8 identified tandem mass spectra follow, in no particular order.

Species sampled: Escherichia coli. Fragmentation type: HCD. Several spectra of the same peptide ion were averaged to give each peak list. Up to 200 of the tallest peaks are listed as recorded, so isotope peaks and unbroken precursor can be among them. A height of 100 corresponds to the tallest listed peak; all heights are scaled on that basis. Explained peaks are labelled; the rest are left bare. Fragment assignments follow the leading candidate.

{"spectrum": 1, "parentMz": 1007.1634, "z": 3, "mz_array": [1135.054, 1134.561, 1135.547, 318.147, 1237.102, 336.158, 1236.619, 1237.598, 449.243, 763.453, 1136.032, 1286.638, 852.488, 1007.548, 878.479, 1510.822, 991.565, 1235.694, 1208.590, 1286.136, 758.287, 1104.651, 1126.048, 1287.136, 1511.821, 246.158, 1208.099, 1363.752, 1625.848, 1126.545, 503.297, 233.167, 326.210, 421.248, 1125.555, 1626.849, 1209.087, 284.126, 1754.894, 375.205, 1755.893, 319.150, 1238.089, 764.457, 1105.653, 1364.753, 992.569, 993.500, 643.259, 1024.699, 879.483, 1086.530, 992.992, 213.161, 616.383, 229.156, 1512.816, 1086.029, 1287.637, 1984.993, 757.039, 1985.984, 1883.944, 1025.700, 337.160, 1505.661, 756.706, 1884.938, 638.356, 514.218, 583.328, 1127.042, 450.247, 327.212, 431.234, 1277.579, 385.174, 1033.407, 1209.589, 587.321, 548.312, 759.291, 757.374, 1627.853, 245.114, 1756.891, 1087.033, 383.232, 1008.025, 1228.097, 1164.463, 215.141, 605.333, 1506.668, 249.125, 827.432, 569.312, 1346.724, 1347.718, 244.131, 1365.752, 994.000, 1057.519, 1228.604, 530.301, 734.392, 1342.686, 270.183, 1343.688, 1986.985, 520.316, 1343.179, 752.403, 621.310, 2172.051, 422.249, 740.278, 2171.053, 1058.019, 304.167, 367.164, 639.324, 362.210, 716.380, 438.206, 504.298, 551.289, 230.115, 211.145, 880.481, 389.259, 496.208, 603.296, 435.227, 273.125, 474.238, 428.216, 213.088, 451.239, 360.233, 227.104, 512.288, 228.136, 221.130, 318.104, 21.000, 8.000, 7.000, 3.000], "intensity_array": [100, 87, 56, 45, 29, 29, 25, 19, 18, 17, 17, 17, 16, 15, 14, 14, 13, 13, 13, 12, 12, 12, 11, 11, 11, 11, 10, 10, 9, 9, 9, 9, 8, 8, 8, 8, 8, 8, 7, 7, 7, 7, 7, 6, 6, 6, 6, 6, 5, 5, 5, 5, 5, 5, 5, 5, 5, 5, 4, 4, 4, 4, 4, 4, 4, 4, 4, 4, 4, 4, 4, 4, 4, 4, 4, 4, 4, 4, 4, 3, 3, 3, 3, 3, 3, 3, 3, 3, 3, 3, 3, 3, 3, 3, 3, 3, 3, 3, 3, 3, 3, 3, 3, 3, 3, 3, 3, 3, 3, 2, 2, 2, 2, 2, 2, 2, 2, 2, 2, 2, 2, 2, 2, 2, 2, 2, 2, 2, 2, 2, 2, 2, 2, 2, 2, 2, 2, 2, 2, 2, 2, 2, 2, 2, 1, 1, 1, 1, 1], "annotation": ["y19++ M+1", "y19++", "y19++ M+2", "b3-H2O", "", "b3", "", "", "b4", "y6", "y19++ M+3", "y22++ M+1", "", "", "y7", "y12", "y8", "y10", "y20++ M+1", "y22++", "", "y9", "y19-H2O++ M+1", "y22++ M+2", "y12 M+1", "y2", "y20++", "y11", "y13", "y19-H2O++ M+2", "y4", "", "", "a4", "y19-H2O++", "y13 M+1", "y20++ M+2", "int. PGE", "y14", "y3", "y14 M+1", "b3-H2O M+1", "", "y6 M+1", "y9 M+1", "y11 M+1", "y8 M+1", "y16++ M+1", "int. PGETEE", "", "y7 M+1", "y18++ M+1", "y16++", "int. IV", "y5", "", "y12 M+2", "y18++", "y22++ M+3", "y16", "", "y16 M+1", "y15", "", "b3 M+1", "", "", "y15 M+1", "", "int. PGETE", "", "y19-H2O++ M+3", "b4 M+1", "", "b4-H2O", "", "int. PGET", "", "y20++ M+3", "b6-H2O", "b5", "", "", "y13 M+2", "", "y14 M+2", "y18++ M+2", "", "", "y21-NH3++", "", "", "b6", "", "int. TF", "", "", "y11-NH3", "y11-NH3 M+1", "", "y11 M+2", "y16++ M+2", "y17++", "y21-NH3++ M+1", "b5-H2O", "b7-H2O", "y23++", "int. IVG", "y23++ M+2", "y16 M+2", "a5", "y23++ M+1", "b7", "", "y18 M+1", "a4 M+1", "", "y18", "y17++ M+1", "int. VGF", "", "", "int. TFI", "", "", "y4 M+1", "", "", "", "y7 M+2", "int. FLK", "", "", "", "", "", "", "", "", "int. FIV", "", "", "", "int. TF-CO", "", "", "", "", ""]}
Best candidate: STFIVGFPGETEEDFQMLLDFLKEAR - 99%
PTMs: none
Chemical formula: C138H207N31O43S
Theoretical neutral mass: 3018.4685 Da
Share of listed intensity explained: 76%
Backbone bonds with an ion: 22 of 25
Protein: Ribosomal protein uS12 methylthiotransferase RimO (rimO, P0AEI4)

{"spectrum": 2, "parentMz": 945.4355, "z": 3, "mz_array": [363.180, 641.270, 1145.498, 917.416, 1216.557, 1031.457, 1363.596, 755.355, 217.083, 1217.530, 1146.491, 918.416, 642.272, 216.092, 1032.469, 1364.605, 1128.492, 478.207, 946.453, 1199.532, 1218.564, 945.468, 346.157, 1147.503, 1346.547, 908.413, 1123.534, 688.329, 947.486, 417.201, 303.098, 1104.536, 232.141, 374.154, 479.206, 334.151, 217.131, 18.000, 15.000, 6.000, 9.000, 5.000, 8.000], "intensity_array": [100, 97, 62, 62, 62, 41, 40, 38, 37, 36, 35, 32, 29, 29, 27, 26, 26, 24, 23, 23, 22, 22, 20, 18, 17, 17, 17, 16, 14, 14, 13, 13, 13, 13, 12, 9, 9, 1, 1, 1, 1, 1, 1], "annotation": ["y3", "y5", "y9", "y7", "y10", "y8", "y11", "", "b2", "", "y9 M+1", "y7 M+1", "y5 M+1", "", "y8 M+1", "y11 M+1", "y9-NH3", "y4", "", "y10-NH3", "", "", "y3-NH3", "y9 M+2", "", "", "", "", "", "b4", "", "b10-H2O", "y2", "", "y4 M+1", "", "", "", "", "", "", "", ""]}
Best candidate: TDLSFGPFKEWYFANNYIYDMGR - 99%
PTMs: none
Chemical formula: C134H180N30O37S
Theoretical neutral mass: 2833.2846 Da
Share of listed intensity explained: 73%
Backbone bonds with an ion: 11 of 22
Protein: Nucleoside-specific channel-forming protein Tsx (tsx, P0A927)

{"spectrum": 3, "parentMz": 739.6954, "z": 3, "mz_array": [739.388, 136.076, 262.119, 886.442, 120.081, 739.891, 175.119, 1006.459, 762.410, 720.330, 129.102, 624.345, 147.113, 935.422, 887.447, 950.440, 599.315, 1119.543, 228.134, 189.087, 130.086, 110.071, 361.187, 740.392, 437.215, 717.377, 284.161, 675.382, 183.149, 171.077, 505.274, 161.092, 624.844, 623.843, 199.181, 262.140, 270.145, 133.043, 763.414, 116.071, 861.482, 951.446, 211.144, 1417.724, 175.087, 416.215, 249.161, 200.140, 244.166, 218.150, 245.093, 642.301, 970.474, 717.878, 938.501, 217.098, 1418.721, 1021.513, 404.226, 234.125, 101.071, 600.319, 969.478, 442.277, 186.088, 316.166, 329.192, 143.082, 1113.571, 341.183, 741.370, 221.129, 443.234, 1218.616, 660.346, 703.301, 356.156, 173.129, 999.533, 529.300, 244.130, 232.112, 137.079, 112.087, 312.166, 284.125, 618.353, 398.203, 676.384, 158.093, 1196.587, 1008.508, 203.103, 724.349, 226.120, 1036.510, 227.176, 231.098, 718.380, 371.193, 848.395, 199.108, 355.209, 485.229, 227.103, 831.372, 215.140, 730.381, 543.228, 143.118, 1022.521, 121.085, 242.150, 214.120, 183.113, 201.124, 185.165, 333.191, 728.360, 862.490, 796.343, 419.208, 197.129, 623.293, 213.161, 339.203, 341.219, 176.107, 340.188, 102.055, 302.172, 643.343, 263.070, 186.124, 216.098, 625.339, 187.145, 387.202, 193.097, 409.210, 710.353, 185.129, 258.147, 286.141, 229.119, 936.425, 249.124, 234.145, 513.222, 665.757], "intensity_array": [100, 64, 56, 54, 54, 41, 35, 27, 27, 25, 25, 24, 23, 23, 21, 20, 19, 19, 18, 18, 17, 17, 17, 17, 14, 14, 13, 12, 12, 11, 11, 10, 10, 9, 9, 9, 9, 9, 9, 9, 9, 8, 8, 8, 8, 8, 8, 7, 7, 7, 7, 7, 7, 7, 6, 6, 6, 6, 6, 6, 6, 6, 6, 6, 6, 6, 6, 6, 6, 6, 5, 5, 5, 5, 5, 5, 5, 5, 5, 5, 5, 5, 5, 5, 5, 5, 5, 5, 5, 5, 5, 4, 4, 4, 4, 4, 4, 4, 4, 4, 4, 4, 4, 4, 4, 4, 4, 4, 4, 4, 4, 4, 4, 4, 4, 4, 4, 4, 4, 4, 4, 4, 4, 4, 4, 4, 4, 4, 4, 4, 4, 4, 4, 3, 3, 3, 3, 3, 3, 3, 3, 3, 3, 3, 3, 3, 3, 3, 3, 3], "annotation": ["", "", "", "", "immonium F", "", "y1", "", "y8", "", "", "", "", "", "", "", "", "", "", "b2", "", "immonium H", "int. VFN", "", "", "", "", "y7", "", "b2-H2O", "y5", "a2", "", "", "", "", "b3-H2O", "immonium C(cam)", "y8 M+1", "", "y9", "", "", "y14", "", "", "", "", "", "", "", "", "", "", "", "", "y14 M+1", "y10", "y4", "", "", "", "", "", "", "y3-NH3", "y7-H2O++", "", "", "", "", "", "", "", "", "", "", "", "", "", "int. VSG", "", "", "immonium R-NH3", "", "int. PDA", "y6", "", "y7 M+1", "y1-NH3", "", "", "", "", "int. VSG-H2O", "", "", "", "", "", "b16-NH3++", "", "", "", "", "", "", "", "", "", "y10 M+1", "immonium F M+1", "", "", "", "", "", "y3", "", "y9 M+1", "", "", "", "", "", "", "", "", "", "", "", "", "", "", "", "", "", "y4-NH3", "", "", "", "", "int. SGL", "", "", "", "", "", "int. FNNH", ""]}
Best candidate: STVFNNHPDALC[+57.0215]VSGLTAGTR - 99%
PTMs: carbamidomethylation on C12
Chemical formula: C93H149N29O32S
Theoretical neutral mass: 2216.0644 Da
Share of listed intensity explained: 24%
Backbone bonds with an ion: 11 of 20
Protein: Putative sgc region protein SgcQ (sgcQ, P39364)

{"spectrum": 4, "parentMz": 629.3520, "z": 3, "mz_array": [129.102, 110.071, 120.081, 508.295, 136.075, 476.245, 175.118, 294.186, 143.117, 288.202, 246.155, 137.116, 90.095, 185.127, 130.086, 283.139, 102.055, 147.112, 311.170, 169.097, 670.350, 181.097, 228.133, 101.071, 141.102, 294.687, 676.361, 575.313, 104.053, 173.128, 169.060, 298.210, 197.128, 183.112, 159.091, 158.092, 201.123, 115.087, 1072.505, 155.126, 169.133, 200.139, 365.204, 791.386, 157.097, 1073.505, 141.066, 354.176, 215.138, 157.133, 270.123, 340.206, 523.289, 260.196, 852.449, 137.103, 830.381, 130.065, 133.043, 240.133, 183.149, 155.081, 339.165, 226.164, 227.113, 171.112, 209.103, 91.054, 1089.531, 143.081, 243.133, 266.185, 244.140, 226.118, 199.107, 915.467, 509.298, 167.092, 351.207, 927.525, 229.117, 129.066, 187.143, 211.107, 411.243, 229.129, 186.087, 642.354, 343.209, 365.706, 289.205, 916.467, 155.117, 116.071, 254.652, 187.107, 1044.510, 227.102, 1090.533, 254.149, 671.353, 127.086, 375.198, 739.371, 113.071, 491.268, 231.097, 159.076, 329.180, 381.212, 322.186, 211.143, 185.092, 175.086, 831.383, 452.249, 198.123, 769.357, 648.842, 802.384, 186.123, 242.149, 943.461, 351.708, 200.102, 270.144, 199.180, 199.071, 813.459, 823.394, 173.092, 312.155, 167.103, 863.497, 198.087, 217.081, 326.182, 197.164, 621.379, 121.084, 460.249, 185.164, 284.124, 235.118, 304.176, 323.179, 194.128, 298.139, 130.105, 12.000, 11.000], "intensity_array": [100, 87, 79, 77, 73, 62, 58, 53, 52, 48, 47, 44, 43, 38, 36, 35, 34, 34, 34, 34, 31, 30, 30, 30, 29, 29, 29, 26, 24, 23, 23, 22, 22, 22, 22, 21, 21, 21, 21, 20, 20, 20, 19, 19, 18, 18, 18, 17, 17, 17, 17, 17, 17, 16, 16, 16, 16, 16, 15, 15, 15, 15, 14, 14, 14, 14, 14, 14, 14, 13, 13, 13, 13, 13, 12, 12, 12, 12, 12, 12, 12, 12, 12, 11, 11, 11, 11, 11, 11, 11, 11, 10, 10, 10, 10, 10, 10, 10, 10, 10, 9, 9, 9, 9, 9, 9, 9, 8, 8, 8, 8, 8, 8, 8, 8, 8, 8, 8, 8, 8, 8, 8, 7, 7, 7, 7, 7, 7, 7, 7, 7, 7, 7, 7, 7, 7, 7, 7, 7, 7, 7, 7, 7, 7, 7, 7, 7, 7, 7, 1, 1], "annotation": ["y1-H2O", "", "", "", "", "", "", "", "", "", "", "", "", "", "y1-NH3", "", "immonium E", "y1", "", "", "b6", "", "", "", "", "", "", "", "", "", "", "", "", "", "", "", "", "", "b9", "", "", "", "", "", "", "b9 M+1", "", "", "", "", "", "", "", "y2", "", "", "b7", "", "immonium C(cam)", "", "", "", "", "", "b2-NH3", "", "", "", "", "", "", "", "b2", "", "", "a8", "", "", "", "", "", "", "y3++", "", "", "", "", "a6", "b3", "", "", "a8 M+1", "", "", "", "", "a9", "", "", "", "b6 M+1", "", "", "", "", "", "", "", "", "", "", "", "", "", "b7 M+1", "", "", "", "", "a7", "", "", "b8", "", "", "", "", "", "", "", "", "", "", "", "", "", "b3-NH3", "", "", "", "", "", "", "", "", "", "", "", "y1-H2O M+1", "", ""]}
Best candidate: SRVPTEC[+57.0215]IEKIEAILK - 90%
PTMs: carbamidomethylation on C7
Chemical formula: C82H144N22O26S
Theoretical neutral mass: 1885.0343 Da
Share of listed intensity explained: 17%
Backbone bonds with an ion: 9 of 15
Protein: Protein SopB (sopB, P62558)

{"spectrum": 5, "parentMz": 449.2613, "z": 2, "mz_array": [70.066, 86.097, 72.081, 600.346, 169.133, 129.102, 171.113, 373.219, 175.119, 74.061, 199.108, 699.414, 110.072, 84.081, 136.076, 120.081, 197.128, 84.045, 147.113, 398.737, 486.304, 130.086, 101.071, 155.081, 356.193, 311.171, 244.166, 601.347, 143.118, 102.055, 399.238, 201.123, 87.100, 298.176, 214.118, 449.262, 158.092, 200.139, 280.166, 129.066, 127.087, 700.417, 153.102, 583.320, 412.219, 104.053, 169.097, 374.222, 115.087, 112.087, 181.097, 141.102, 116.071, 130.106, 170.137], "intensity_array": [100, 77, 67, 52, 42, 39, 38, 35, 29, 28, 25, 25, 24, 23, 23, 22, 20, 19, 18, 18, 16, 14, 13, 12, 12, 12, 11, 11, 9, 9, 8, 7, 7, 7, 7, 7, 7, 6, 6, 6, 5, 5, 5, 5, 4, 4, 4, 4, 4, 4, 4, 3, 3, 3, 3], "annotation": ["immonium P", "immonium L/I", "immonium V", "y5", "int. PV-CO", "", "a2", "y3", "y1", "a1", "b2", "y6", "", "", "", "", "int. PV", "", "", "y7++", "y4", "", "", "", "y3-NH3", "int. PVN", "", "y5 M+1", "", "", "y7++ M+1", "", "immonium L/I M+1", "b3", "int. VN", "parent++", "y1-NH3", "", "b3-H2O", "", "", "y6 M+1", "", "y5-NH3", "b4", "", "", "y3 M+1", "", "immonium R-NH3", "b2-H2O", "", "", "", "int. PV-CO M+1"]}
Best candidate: TPVNLPTR - 99%
PTMs: none
Chemical formula: C39H68N12O12
Theoretical neutral mass: 896.5080 Da
Share of listed intensity explained: 70%
Backbone bonds with an ion: 6 of 7
Protein: Probable zinc protease PqqL (pqqL, P31828)

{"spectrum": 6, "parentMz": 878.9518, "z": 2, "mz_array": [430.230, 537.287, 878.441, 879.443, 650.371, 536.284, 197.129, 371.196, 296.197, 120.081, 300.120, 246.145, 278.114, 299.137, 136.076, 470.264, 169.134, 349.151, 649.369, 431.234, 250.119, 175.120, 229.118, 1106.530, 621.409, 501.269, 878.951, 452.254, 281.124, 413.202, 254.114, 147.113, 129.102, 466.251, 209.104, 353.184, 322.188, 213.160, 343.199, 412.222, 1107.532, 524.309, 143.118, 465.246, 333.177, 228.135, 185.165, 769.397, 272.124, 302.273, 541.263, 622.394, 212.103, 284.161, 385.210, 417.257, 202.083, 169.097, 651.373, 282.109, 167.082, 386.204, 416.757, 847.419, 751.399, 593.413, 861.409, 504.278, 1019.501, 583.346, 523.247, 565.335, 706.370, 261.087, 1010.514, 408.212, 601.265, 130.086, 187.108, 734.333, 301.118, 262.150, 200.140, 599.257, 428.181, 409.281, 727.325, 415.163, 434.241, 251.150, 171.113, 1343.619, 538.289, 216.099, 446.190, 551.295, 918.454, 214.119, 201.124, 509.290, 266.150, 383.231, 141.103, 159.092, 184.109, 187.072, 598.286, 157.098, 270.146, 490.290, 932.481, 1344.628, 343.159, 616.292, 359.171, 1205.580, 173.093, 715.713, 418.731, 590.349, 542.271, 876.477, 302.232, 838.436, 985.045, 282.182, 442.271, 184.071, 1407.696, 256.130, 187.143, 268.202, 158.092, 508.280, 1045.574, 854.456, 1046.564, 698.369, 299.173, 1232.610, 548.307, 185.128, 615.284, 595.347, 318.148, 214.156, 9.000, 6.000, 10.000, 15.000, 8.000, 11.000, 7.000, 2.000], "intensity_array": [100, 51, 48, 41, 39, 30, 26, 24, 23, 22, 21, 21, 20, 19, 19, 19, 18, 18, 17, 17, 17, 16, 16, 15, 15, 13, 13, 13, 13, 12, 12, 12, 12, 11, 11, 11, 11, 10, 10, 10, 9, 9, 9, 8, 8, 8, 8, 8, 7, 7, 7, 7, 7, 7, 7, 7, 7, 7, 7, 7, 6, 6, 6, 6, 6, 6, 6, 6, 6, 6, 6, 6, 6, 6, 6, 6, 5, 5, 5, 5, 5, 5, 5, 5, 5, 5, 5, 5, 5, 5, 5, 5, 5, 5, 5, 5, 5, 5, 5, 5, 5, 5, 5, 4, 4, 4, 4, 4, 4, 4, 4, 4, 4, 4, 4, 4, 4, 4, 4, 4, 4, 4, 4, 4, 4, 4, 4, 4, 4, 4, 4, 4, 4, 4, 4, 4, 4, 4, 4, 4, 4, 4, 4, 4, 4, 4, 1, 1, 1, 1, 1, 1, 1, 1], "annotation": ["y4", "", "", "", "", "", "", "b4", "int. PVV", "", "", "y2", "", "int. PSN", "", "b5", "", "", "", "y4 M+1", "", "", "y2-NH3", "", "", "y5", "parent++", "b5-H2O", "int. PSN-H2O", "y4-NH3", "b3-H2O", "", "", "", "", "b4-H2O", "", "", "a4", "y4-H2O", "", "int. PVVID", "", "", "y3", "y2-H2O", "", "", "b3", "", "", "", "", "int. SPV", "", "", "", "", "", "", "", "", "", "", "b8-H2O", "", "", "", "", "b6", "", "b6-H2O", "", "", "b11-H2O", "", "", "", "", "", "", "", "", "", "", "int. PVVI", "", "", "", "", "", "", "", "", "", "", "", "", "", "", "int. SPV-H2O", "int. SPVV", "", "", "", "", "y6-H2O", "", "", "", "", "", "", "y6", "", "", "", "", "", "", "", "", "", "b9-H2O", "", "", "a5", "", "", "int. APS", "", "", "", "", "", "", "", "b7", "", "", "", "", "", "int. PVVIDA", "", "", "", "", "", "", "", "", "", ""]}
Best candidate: SSPVVIDASTAIDAPSNL - 99%
PTMs: none
Chemical formula: C75H125N19O29
Theoretical neutral mass: 1755.8891 Da
Share of listed intensity explained: 32%
Backbone bonds with an ion: 10 of 17

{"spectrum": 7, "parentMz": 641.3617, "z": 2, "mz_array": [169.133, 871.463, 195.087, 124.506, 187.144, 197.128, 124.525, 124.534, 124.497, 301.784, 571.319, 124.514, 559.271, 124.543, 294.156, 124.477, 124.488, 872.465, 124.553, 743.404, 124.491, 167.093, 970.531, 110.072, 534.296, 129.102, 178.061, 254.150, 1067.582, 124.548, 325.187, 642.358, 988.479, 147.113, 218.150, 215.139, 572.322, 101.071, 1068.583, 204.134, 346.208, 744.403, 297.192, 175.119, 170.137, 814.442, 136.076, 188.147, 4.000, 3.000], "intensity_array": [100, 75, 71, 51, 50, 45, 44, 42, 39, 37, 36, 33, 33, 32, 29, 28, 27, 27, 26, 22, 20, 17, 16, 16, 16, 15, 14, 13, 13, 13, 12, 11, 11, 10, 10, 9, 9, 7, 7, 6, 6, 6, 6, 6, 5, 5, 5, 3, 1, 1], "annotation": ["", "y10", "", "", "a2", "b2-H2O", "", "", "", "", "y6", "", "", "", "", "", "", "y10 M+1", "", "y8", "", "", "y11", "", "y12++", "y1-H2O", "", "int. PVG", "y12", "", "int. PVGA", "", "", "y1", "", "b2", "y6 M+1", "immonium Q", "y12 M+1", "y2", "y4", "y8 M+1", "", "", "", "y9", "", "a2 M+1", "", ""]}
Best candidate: TIPVGATAPQAAGK - 99%
PTMs: none
Chemical formula: C56H96N16O18
Theoretical neutral mass: 1280.7089 Da
Share of listed intensity explained: 36%
Backbone bonds with an ion: 9 of 13
Protein: Ribosome-binding ATPase YchF (ychF, P0ABU2)

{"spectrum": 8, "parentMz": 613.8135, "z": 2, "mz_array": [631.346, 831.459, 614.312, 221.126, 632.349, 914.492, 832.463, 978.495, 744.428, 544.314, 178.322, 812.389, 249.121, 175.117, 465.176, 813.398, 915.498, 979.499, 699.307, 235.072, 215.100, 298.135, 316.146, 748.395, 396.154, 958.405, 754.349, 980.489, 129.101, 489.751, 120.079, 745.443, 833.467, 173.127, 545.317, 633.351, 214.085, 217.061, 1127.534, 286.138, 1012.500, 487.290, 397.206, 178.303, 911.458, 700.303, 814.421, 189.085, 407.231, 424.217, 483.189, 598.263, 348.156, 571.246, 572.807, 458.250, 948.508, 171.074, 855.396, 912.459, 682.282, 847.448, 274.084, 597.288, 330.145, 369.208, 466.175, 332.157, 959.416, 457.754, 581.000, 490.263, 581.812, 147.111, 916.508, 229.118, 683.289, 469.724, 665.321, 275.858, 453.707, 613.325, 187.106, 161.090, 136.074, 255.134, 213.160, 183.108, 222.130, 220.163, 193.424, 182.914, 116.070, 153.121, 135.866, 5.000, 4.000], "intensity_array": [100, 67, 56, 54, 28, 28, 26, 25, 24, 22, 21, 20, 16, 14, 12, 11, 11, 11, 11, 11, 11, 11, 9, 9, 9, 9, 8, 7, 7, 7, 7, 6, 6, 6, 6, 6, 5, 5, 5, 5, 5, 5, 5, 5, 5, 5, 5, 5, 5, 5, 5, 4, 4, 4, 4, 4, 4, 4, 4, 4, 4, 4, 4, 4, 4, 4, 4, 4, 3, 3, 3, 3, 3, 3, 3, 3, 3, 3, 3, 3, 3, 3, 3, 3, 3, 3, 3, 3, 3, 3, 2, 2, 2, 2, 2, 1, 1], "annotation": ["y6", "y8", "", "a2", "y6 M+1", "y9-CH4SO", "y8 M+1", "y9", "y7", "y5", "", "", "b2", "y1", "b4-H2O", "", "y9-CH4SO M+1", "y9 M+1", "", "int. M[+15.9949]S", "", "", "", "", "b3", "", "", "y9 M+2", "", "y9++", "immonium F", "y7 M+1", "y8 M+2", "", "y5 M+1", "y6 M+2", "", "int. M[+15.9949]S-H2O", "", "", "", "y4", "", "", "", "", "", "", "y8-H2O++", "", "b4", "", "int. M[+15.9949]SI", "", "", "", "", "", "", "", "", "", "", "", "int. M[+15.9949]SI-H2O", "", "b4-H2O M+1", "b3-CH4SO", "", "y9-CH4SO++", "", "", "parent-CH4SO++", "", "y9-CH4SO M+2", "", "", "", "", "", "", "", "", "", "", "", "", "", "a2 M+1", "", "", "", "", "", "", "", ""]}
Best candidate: TFM[+15.9949]SISGAQIR - 99%
PTMs: oxidation on M3
Chemical formula: C52H87N15O17S
Theoretical neutral mass: 1225.6125 Da
Share of listed intensity explained: 60%
Backbone bonds with an ion: 7 of 10
Protein: Trifunctional NAD biosynthesis/regulator protein NadR (nadR, P27278)